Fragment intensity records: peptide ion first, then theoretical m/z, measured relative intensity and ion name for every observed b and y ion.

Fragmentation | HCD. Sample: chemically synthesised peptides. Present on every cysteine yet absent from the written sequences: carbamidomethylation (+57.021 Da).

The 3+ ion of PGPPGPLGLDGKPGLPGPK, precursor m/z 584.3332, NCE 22
155.081 429 b2
252.134 196 b3
333.203 182 y7²⁺
349.187 97 b4
398.240 70 y4
406.208 85 b5
425.761 445 y9²⁺
483.274 81 y10²⁺
543.801 52 b12²⁺
568.327 52 y12²⁺
616.345 191 b7
665.398 838 y7
673.396 146 y14²⁺
701.906 194 y15²⁺
750.433 999 y16²⁺
786.451 90 b9
798.959 481 y17²⁺
827.470 749 y18²⁺
901.478 158 b10

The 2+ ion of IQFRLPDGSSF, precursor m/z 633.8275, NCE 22
166.086 252 y1
242.150 593 b2
253.118 492 y2
340.150 42 y3
378.232 9 b6²⁺
389.218 53 b3
397.172 36 y4
435.745 12 b7²⁺
464.256 32 b8²⁺
507.772 199 b9²⁺
512.199 18 y5
513.256 7 y9²⁺
545.319 117 b4
551.288 390 b10²⁺
577.285 181 y10²⁺
609.251 405 y6
658.404 434 b5
722.336 98 y7
755.456 27 b6
870.483 136 b7
878.437 123 y8
927.505 119 b8
1014.537 516 b9
1025.505 999 y9
1101.569 231 b10
1153.564 73 y10

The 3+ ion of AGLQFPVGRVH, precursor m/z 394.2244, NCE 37
129.066 102 b2
156.077 222 y1
234.638 9 y4²⁺
242.150 165 b3
255.145 62 y2
284.172 22 y5²⁺
332.698 386 y6²⁺
370.208 25 b4
406.232 24 y7²⁺
411.246 54 y3
468.268 584 y4
517.277 10 b5
567.336 512 y5
664.389 999 y6
811.457 131 y7
939.516 15 y8

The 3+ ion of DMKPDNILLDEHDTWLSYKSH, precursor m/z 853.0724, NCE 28
156.077 960 y1
243.109 939 y2
247.075 84 b2
371.204 292 y3
375.170 107 b3
472.222 44 b4
534.267 183 y4
587.249 71 b5
621.299 425 y5
637.302 160 y10²⁺
701.292 53 b6
701.823 150 y11²⁺
711.340 61 b12²⁺
734.383 254 y6
759.336 85 y12²⁺
768.854 119 b13²⁺
814.376 130 b7
815.878 65 y13²⁺
819.377 72 b14²⁺
872.420 122 y14²⁺
912.417 48 b15²⁺
920.462 155 y7
927.460 50 b8
928.963 41 y15²⁺
968.959 80 b16²⁺
985.984 116 y16²⁺
1021.510 186 y8
1040.544 52 b9
1043.497 64 y17²⁺
1092.024 999 y18²⁺
1094.007 20 b18²⁺
1136.537 190 y9
1155.571 104 b10
1156.071 50 y19²⁺
1158.054 23 b19²⁺
1201.570 35 b20²⁺
1273.596 92 y10
1284.614 36 b11
1402.639 82 y11
1421.673 26 b12
1517.666 112 y12
1630.750 75 y13
1743.834 65 y14

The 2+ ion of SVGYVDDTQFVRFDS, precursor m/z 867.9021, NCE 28
187.108 446 b2
244.129 501 b3
368.145 56 y3
407.193 363 b4
506.261 104 b5
524.246 715 y4
621.288 29 b6
623.315 224 y5
664.810 26 y11²⁺
684.333 17 b12²⁺
736.315 22 b7
746.341 14 y12²⁺
770.383 361 y6
774.852 17 y13²⁺
815.381 17 b14²⁺
824.386 11 y14²⁺
837.362 17 b8
898.442 199 y7
965.421 25 b9
999.489 333 y8
1112.490 20 b10
1114.516 290 y9
1211.558 71 b11
1229.543 999 y10
1328.612 708 y11
1367.659 47 b12
1491.675 59 y12
1548.697 355 y13

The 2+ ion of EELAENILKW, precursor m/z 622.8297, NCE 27
205.097 560 y1
259.092 647 b2
333.192 999 y2
372.177 173 b3
437.245 34 y7²⁺
443.214 65 b4
446.276 344 y3
493.787 132 y8²⁺
559.360 125 y4
572.256 32 b5
673.403 441 y5
686.299 69 b6
799.383 228 b7
802.446 628 y6
873.483 823 y7
912.467 130 b8
986.567 600 y8
1040.562 36 b9
1115.609 22 y9

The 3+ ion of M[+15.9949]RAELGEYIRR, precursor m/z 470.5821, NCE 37
166.114 17 y2²⁺
175.119 760 y1
222.656 50 y3²⁺
252.615 19 b4²⁺
304.187 692 y4²⁺
331.220 78 y2
368.709 48 y5²⁺
375.181 29 b3
397.219 166 y6²⁺
444.304 95 y3
453.761 571 y7²⁺
504.223 280 b4
518.283 255 y8²⁺
553.801 999 y9²⁺
607.367 75 y4
618.314 23 b10²⁺
674.329 75 b6
736.410 16 y5
793.432 48 y6
803.372 54 b7
906.516 15 y7
966.435 10 b8

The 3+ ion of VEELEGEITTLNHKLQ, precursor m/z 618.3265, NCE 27
147.076 64 y1
229.118 707 b2
260.160 28 y2
358.161 219 b3
388.255 34 y3
427.248 12 y7²⁺
471.245 44 b4
477.772 34 y8²⁺
525.314 71 y4
534.314 57 y9²⁺
598.835 26 y10²⁺
600.288 24 b5
627.346 339 y11²⁺
639.357 63 y5
691.867 381 y12²⁺
748.409 369 y13²⁺
752.441 29 y6
786.352 19 b7
812.931 999 y14²⁺
853.489 61 y7
877.452 360 y15²⁺
954.537 92 y8
1067.621 41 y9
1196.663 11 y10
1253.685 33 y11
1382.727 12 y12

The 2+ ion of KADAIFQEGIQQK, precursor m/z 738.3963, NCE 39
147.113 408 y1
200.139 138 b2
275.171 261 y2
315.166 300 b3
386.203 999 b4
403.230 128 y3
499.287 308 b5
516.314 90 y4
573.336 134 y5
646.356 135 b6
702.378 134 y6
960.479 226 b9
977.505 264 y8
1073.563 123 b10